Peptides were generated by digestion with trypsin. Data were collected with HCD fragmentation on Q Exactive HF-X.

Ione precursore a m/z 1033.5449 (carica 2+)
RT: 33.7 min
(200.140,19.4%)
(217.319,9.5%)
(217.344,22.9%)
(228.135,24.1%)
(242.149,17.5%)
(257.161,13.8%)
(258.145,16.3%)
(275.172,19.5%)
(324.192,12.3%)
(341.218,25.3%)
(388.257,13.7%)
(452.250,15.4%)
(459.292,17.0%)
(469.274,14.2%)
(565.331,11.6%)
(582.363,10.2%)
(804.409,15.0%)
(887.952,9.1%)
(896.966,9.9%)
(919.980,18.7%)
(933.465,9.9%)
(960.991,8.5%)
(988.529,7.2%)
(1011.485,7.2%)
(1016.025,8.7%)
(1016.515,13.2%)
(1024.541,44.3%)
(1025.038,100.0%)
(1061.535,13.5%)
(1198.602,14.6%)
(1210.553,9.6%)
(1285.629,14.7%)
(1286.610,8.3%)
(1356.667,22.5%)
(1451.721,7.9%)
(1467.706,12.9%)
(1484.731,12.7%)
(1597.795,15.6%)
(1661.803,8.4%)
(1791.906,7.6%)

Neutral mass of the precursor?
In daltons, 2065.075, from (m/z − 1.00728) × 2.

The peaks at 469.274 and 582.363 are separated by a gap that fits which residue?
A gap of 113.089 fits leucine or isoleucine (L/I), residue mass 113.084.

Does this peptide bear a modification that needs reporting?
No.

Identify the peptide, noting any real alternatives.
QVLQLQASHKESEEALQK (prob. 0.99)

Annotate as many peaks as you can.
* 200.140 = a2
* 228.135 = b2
* 242.149 = internal LQ
* 257.161 = y2-H2O
* 258.145 = y2-NH3
* 275.172 = y2
* 324.192 = b3-NH3
* 341.218 = b3
* 388.257 = y3
* 452.250 = b4-NH3
* 459.292 = y4
* 469.274 = b4
* 565.331 = b5-NH3
* 582.363 = b5
* 804.409 = y7
* 887.952 = b16-NH3^2
* 919.980 = y16^2
* 933.465 = y8
* 960.991 = y17-NH3^2
* 988.529 = b9-NH3
* 1024.541 = prec-H2O^2
* 1025.038 = prec-NH3^2
* 1061.535 = y9
* 1198.602 = y10
* 1285.629 = y11
* 1356.667 = y12
* 1467.706 = y13-NH3
* 1484.731 = y13
* 1597.795 = y14
* 1661.803 = b15-NH3
* 1791.906 = b16

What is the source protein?
Ribosome-binding protein 1 (Rrbp1, Q99PL5), residues 1068 to 1085 (other genes whose proteins hold it: 1).

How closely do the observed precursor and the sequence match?
The calculated m/z equals 1033.5475; accordingly, the error equals -2.5 ppm.

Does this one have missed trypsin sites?
The peptide has 1, after K10.